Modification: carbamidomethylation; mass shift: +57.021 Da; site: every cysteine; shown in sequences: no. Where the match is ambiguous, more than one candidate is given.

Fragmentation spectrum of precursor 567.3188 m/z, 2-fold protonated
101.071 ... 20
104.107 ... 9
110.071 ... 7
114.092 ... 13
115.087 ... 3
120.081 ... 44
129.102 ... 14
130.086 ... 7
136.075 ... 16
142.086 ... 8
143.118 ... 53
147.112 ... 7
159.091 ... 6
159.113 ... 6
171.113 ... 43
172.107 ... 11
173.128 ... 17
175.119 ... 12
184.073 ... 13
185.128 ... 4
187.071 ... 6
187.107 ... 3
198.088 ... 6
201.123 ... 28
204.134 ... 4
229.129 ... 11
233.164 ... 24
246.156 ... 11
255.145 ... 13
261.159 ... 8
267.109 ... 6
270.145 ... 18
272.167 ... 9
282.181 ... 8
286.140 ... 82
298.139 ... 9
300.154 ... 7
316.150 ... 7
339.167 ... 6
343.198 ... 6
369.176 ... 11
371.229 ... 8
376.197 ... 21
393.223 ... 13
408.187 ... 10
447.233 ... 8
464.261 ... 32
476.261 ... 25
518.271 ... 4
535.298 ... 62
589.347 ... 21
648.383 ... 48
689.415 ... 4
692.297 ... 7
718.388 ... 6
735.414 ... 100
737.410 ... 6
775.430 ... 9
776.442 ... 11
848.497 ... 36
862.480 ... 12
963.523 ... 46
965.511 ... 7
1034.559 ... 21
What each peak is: 246.156: y2 +GR[+14.0157], 393.223: y3 +F, 464.261: y4 +A, 535.298: y5 +A, 648.383: y6 +L, 735.414: y7 +S, 848.497: y8 +L, 963.523: y9 +D, 1034.559: y10 +A, 171.113: b2 +VA, 286.140: b3 +D, 172.107: y1-NH3, 229.129: y2-NH3, 376.197: y3-NH3, 447.233: y4-NH3, 518.271: y5-NH3, 718.388: y7-NH3, 143.118: a2, 173.128: internal LS-CO, 185.128: internal LA, 187.071: internal AD, 201.123: internal LS, 298.139: internal DLS-H2O, 300.154: internal ADL, 316.150: internal DLS, 343.198: internal SLAA, 120.081: Imm-F
Interpretation: VADLSLAAFGR[+14.0157]
Confidence: 75%
Competing matches: another sequence or form (confidence 25%)
Observed mass: 1132.623 Da

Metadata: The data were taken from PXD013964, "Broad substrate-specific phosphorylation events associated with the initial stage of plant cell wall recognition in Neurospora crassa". Organism(s): Neurospora crassa. Experimental condition: strain: FGSC 2489; genotype: wild type; medium: Vogel's salts, pre-grown on 2% sucrose; treatment: glucomannodextrins; dose: 2 mM; time: 2 minute. Proteins were subjected to digestion with trypsin. Instrument | Q Exactive.